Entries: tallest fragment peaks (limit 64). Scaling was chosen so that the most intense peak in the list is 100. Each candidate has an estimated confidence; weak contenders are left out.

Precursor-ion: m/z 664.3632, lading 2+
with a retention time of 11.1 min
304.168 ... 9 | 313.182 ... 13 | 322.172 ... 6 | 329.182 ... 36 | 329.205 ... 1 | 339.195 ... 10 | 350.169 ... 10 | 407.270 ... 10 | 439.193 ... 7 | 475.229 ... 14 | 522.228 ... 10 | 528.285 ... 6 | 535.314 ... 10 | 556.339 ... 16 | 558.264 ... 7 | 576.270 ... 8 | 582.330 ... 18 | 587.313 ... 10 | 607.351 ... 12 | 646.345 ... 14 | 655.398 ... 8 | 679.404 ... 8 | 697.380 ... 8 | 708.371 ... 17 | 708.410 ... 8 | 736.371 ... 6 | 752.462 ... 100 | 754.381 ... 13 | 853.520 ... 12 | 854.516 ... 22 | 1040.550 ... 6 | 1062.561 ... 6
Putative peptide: EPTFTPVPIQAK - 90%
PTMs: none
Formula: C62H98N14O18
Calculated monoisotopic mass: 1326.7184 Da
Precursor error: -4.9 ppm
Measured neutral mass: 1326.712 Da
Order not fixed by the main ion series: E1-F4, P6-V7, P8-K12
Peak assignments:
m/z 329.18: y3-NH3
m/z 350.17: int TFT
m/z 556.34: y5
m/z 558.26: b5-H2O
m/z 576.27: b5
m/z 752.46: y7
m/z 754.38: b7-H2O
m/z 853.52: y8

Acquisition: The digest was prepared with trypsin.